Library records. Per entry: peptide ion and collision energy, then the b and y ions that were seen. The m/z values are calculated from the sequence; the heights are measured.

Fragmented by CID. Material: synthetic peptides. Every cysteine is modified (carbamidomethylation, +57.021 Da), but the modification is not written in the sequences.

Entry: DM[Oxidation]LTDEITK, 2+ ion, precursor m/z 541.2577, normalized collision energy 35
1. 245.647 ... 11.6 "y4 2+"
2. 248.160 ... 7.8 "y2"
3. 263.070 ... 44.1 "b2"
4. 303.161 ... 0.1 "y5 2+"
5. 361.245 ... 3.6 "y3"
6. 376.154 ... 20.1 "b3"
7. 410.227 ... 0.5 "y7 2+"
8. 477.201 ... 9.6 "b4"
9. 483.744 ... 6.8 "y8 2+"
10. 490.287 ... 6.7 "y4"
11. 592.228 ... 4.1 "b5"
12. 605.314 ... 21.5 "y5"
13. 706.362 ... 68.8 "y6"
14. 721.271 ... 2.4 "b6"
15. 819.446 ... 100.0 "y7"
16. 834.355 ... 6.9 "b7"
17. 935.403 ... 8.2 "b8"

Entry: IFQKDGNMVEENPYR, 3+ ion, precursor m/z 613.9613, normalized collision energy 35
1. 175.119 ... 0.6 "y1"
2. 218.121 ... 1.2 "y3 2+"
3. 259.160 ... 1.8 "b4 2+"
4. 261.160 ... 11.8 "b2"
5. 275.143 ... 2.4 "y4 2+"
6. 338.182 ... 3.6 "y2"
7. 339.664 ... 2.4 "y5 2+"
8. 345.184 ... 0.3 "b6 2+"
9. 389.218 ... 10.4 "b3"
10. 402.206 ... 2.2 "b7 2+"
11. 404.185 ... 11.7 "y6 2+"
12. 435.235 ... 42.0 "y3"
13. 453.719 ... 19.2 "y7 2+"
14. 467.726 ... 19.0 "b8 2+"
15. 517.260 ... 57.3 "b9 2+"
16. 517.313 ... 57.3 "b4"
17. 519.240 ... 5.3 "y8 2+"
18. 549.278 ... 29.4 "y4"
19. 576.261 ... 2.5 "y9 2+"
20. 581.782 ... 26.3 "b10 2+"
21. 604.772 ... 5.9 "y10 2+"
22. 632.340 ... 3.2 "b5"
23. 646.303 ... 19.6 "b11 2+"
24. 662.285 ... 1.4 "y11 2+"
25. 678.321 ... 31.9 "y5"
26. 689.362 ... 4.4 "b6"
27. 703.324 ... 26.6 "b12 2+"
28. 726.333 ... 10.2 "y12 2+"
29. 751.851 ... 0.7 "b13 2+"
30. 790.362 ... 71.6 "y13 2+"
31. 803.405 ... 5.2 "b7"
32. 807.363 ... 100.0 "y6"
33. 833.383 ... 3.0 "b14 2+"
34. 863.896 ... 13.9 "y14 2+"
35. 906.432 ... 11.4 "y7"
36. 934.445 ... 24.4 "b8"
37. 1033.514 ... 10.9 "b9"
38. 1037.472 ... 0.5 "y8"
39. 1151.515 ... 0.1 "y9"
40. 1162.556 ... 2.5 "b10"
41. 1291.599 ... 0.8 "b11"
42. 1323.563 ... 0.1 "y11"

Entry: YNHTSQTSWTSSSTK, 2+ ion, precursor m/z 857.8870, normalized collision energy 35
1. 415.172 ... 16.8 "b3"
2. 422.225 ... 4.1 "y4"
3. 509.257 ... 7.2 "y5"
4. 516.220 ... 7.0 "b4"
5. 553.239 ... 1.4 "b9 2+"
6. 610.304 ... 20.1 "y6"
7. 647.278 ... 7.1 "b11 2+"
8. 719.334 ... 100.0 "y13 2+"
9. 731.311 ... 12.1 "b6"
10. 776.355 ... 16.2 "y14 2+"
11. 784.834 ... 11.3 "b14 2+"
12. 796.384 ... 41.6 "y7"
13. 832.358 ... 17.1 "b7"
14. 883.416 ... 22.4 "y8"
15. 919.390 ... 13.2 "b8"
16. 984.463 ... 44.9 "y9"
17. 1105.470 ... 10.1 "b9"
18. 1112.522 ... 24.6 "y10"
19. 1199.554 ... 70.1 "y11"
20. 1206.517 ... 7.5 "b10"
21. 1300.602 ... 78.6 "y12"
22. 1437.661 ... 6.4 "y13"
23. 1467.614 ... 1.7 "b13"
24. 1568.661 ... 2.5 "b14"

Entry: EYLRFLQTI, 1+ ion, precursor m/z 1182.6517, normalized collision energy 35
1. 361.208 ... 0.5 "y3"
2. 406.197 ... 1.2 "b3"
3. 474.292 ... 0.8 "y4"
4. 562.298 ... 30.9 "b4"
5. 621.361 ... 2.3 "y5"
6. 709.367 ... 7.8 "b5"
7. 777.462 ... 17.1 "y6"
8. 822.451 ... 10.7 "b6"
9. 890.546 ... 12.0 "y7"
10. 950.509 ... 21.4 "b7"
11. 1051.557 ... 64.5 "b8"
12. 1053.609 ... 100.0 "y8"

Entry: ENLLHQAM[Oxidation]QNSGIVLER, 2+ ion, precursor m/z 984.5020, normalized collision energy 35
1. 304.162 ... 5.0 "y2"
2. 357.177 ... 7.5 "b3"
3. 417.246 ... 17.4 "y3"
4. 444.251 ... 0.5 "y8 2+"
5. 470.261 ... 1.9 "b4"
6. 477.229 ... 0.3 "b8 2+"
7. 516.314 ... 28.2 "y4"
8. 541.258 ... 0.8 "b9 2+"
9. 581.798 ... 0.7 "y10 2+"
10. 598.280 ... 1.7 "b10 2+"
11. 607.320 ... 25.1 "b5"
12. 617.316 ... 1.5 "y11 2+"
13. 629.398 ... 4.1 "y5"
14. 641.796 ... 1.0 "b11 2+"
15. 670.307 ... 0.7 "b12 2+"
16. 681.346 ... 2.3 "y12 2+"
17. 686.420 ... 17.9 "y6"
18. 735.378 ... 32.7 "b6"
19. 749.875 ... 100.0 "y13 2+"
20. 773.452 ... 22.1 "y7"
21. 776.383 ... 0.7 "b14 2+"
22. 806.416 ... 47.3 "b7"
23. 806.417 ... 47.3 "y14 2+"
24. 862.959 ... 20.9 "y15 2+"
25. 887.495 ... 27.1 "y8"
26. 897.446 ... 0.9 "b16 2+"
27. 919.981 ... 13.9 "y16 2+"
28. 953.451 ... 26.4 "b8"
29. 1015.553 ... 22.9 "y9"
30. 1081.510 ... 8.8 "b9"
31. 1162.589 ... 33.8 "y10"
32. 1195.552 ... 9.7 "b10"
33. 1233.626 ... 66.5 "y11"
34. 1282.584 ... 5.5 "b11"
35. 1339.606 ... 2.2 "b12"
36. 1361.684 ... 64.2 "y12"
37. 1452.690 ... 16.2 "b13"
38. 1498.743 ... 32.5 "y13"
39. 1551.758 ... 16.7 "b14"
40. 1611.827 ... 1.4 "y14"
41. 1664.842 ... 8.8 "b15"
42. 1724.911 ... 0.1 "y15"
43. 1793.885 ... 15.5 "b16"